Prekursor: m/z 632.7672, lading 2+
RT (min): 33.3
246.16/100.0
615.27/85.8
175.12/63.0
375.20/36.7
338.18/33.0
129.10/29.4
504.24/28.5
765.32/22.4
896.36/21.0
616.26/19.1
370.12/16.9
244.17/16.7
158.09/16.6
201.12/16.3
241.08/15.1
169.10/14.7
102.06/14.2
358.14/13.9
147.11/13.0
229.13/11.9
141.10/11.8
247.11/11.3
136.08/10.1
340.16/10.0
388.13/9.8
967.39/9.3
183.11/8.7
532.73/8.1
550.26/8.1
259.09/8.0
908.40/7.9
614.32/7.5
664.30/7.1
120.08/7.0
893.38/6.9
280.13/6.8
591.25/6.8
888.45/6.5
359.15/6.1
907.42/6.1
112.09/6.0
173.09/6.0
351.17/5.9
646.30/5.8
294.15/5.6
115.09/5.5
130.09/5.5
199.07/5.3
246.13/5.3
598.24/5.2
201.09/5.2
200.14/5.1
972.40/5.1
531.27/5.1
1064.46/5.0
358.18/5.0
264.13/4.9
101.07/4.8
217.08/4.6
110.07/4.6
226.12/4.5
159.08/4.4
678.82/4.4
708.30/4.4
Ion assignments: 175.12 = y1 +R, 708.30 = y6, 765.32 = y7 +G, 896.36 = y8 +M, 967.39 = y9 +A, 1064.46 = y10 +P, 532.73 = y10^2+, 201.09 = b2 +EA, 158.09 = y1-NH3, 280.13 = b3-H2O, 351.17 = b4-H2O, 102.06 = a1, 173.09 = a2, 112.09 = immonium R-NH3
Best hit: EAPAMGSEEGMR
Conf.: 99%
Modified residues: none | Formula: C49H81N15O20S2 | Calculated monoisotopic mass: 1263.5224 Da | Intensity explained: 22% | Bond coverage: 6 of 11 | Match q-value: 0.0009 | From protein: Mitotic deacetylase-associated SANT domain protein (MIDEAS, Q6PJG2) | Position in protein: 424-435 | Taxon: Homo sapiens | Neutral mass: 1263.520 Da | Order not shown by the fragments: E1-A2, S7-M11

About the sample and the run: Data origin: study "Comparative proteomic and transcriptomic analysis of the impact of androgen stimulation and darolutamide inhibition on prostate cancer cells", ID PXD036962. The origin of the sample is Homo sapiens. Sample conditions: strain: VCaP; material: prostate cancer cell line. Cleaved with trypsin. Mass spectrometer: Q Exactive Plus. Fragmentation method: HCD.